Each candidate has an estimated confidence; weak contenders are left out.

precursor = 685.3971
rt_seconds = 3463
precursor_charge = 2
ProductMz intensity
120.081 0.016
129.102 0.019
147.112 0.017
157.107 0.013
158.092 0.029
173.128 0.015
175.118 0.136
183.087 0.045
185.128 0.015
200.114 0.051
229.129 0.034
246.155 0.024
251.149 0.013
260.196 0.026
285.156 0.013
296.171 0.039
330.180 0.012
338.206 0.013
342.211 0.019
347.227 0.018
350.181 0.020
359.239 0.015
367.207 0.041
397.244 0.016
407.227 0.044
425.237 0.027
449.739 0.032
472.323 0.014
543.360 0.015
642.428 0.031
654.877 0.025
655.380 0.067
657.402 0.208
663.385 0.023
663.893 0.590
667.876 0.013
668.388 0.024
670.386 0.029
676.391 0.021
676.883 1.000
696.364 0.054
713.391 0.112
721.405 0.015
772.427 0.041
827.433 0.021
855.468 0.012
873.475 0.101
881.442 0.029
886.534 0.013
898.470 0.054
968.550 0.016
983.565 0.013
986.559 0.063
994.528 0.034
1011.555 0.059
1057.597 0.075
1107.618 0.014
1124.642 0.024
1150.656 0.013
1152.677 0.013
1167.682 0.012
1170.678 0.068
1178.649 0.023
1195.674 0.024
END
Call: [Carbamyl]-RIALTDNALIAR (prob. 99%)
Modifications: carbamylation on the N-terminus; Elemental formula: C58H104N20O18; Intensity explained: 69%; Backbone bonds with an ion: 11 of 11; Species: Homo sapiens
Interpreted peaks: 676.883 -> precursor-NH3++, 657.402 -> y6, 175.118 -> y1, 713.391 -> b6, 873.475 -> y8, 1057.597 -> y10, 1170.678 -> y11, 986.559 -> y9, 1011.555 -> b9, 696.364 -> b6-NH3, 898.470 -> b8, 200.114 -> b1, 367.207 -> b3-NH3, 772.427 -> y7, 296.171 -> b2-NH3, 994.528 -> b9-NH3, 229.129 -> y2-NH3, 449.739 -> b8++, 158.092 -> y1-NH3, 881.442 -> b8-NH3, 1195.674 -> b11, 246.155 -> y2, 1124.642 -> b10, 1178.649 -> b11-NH3, 827.433 -> b7, 676.391 -> precursor-H2O++, 342.211 -> y3-NH3, 968.550 -> y9-H2O, 359.239 -> y3, 543.360 -> y5, 185.128 -> internal IA, 472.323 -> y4, 1107.618 -> b10-NH3, 983.565 -> a9, 157.107 -> y1-H2O, 1152.677 -> y11-H2O, 1167.682 -> a11, 855.468 -> y8-H2O

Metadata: Sample origin: Homo sapiens. Sample conditions: run type: fraction series; strain: HEK293; material: cells; dose: 1 mg peptide; fraction: 04. Proteins were cut into peptides with trypsin. How were the ions fragmented? By HCD.